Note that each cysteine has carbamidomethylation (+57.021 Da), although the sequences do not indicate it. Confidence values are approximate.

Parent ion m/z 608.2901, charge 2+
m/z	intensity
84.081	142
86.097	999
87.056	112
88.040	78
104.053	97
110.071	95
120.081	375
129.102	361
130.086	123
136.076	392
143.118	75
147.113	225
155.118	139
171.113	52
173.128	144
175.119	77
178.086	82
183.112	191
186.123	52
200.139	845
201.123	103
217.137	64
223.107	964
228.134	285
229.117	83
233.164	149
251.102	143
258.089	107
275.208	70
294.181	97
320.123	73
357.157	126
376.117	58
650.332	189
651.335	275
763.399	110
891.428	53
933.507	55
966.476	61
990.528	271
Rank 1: SYSIDPCVFK (prob. 0.90)
Modifications: only the fixed ones
Molecular formula: C55H82N12O17S
Precursor error: +1.2 ppm
Intensity explained: 61%
Backbone bonds with an ion: 4 of 9
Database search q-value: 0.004
Neutral mass: 1214.566 Da
Interpreted peaks: y1+ (147.11), y2+ (294.18), y5+ (650.33), b2+ (251.10), y1-H2O+ (129.10), y1-NH3+ (130.09), b3-H2O+ (320.12), a2+ (223.11), internal SI-CO (173.13), internal SI-H2O (183.11), internal SI (201.12), internal ID (229.12), internal PC (258.09), internal PCV (357.16), imm(K-NH3) (84.08), imm(L/I) (86.10), imm(D) (88.04), imm(F) (120.08), imm(Y) (136.08)

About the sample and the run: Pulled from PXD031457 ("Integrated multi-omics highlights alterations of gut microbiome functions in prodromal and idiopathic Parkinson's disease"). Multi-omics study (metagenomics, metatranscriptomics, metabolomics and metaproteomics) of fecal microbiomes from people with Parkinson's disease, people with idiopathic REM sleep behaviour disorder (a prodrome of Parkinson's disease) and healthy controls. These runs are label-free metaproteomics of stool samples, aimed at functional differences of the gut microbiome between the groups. Sample conditions: organism: human gut metagenome; material: feces. Enzyme used for proteolysis: trypsin. The mass spectrometer used for acquisition was Q Exactive HF.